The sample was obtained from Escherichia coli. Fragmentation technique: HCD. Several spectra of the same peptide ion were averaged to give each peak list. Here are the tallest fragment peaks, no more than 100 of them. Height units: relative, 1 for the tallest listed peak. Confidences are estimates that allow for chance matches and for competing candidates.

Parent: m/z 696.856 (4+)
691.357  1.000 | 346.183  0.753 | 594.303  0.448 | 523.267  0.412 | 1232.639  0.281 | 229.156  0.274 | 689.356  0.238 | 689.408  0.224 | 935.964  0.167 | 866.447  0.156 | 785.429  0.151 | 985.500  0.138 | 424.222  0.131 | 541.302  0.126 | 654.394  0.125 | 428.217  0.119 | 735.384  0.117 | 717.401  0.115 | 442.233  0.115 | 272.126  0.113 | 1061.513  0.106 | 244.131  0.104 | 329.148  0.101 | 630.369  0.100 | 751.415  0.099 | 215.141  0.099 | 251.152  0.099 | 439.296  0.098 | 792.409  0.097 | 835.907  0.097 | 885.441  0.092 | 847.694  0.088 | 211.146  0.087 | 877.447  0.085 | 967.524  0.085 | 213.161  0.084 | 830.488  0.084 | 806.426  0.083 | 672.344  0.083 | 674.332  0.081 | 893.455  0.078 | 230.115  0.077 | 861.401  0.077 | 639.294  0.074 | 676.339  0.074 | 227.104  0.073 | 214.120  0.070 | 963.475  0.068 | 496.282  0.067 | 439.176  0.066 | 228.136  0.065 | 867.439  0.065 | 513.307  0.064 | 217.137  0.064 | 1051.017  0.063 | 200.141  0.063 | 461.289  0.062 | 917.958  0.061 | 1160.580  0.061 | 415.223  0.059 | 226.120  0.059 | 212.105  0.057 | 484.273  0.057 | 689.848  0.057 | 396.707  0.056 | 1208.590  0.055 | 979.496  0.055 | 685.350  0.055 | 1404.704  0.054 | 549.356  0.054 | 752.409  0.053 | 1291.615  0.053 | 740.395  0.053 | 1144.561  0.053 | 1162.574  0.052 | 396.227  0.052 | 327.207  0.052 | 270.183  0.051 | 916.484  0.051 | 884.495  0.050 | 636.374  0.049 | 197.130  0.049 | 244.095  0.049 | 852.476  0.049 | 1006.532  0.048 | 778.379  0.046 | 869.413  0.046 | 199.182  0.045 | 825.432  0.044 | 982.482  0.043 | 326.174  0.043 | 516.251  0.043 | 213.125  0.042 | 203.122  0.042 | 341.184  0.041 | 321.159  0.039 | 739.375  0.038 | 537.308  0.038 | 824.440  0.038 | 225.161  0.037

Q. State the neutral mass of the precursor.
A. In daltons, 2783.395, from (m/z − 1.00728) × 4.

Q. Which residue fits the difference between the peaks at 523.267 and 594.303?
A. The two peaks differ by 71.036; this matches alanine (A), residue mass 71.037.

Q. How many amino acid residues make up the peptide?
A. 25 residues.

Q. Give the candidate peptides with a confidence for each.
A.
- IGIGDVLM[Oxidation]VTVWDHPELTTPAGQYR (99%)

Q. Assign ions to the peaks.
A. y6 = 691.357, y6++ = 346.183, y5 = 594.303, y4 = 523.267, y11 = 1232.639, y16++ = 935.964, y17++ = 985.500, internal GDV = 272.126, y7 = 792.409, y14++ = 835.907, y15++ = 885.441, y6-NH3 = 674.332, y8 = 893.455, internal WDH = 439.176, internal GIG = 228.136, internal PAG = 226.120, y7++ = 396.707, y12++ = 685.350, y9 = 1006.532, b15++ = 825.432, y2-NH3 = 321.159, b6-H2O = 537.308

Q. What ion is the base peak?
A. m/z 691.357 represents y6, namely the last 6 residues (PAGQYR), charge 1+.

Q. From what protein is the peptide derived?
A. Putative polysaccharide export protein GfcE (gfcE, P0A932), residues 87 to 111.

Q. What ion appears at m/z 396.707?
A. It is y7++ at m/z 396.707: the last 7 residues (TPAGQYR), charge 2+.